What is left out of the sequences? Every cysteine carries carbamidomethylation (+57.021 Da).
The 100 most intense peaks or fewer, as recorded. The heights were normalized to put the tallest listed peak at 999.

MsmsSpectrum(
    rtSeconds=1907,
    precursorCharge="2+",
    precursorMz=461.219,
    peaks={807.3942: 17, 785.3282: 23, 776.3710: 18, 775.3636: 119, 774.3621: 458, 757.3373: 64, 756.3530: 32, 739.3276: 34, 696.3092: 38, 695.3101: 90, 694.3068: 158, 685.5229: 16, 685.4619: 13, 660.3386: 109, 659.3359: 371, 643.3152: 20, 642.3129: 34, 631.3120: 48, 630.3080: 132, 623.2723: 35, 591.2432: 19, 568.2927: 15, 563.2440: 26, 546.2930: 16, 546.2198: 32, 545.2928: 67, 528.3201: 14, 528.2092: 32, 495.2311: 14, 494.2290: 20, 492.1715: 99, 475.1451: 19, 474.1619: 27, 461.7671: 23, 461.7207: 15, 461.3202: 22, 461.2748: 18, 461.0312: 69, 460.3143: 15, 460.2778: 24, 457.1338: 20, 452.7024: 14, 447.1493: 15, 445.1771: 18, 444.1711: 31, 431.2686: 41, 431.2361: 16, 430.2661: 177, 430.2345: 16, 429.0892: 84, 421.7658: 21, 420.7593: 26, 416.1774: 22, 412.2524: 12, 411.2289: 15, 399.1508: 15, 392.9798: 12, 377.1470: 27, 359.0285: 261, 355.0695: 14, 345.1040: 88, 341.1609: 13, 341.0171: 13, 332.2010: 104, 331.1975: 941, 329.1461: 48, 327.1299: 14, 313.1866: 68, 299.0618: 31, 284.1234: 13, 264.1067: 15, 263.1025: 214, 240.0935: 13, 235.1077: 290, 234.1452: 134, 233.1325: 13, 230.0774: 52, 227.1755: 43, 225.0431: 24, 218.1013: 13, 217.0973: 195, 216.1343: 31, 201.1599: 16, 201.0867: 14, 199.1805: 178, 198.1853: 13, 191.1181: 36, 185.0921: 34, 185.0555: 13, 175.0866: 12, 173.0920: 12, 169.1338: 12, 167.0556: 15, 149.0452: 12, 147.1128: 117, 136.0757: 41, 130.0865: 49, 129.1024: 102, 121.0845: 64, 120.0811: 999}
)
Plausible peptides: {"FDNDVPSK": 0.99}
Modified residues: none
Chemical formula: C40H60N10O15
Theoretical neutral mass: 920.4240 Da
Backbone bonds with an ion: 7 of 7
Peak assignments:
120.08  imm. F
121.08  imm. F 13C
129.10  y1-H2O
130.09  y1-NH3
147.11  y1
185.09  int(PS)
216.13  y2-H2O
230.08  int(DN)
234.15  y2
235.11  a2
263.10  b2
264.11  b2 13C
313.19  y3-H2O
329.15  int(NDV)
331.20  y3
332.20  y3 13C
345.10  int(DND)
377.15  b3
412.25  y4-H2O
430.27  y4
431.27  y4 13C
444.17  int(DNDV)
445.18  int(DNDV) 13C
452.70  prec-NH3^2+
474.16  b4-H2O
475.15  b4-NH3
492.17  b4
545.29  y5
546.29  y5 13C
563.24  a5
591.24  b5
642.31  y6-NH3
643.32  y6-NH3 13C
659.34  y6
660.34  y6 13C
756.35  y7-H2O
757.34  y7-NH3
774.36  y7
775.36  y7 13C
776.37  y7 13C2

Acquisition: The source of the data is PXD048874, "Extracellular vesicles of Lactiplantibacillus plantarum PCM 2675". The sample: organism: Lactiplantibacillus plantarum; strain: PCM 2675; material: extracellular vesicles; medium: MRS agar. The digest was prepared with trypsin. Spectra were acquired on Q Exactive HF.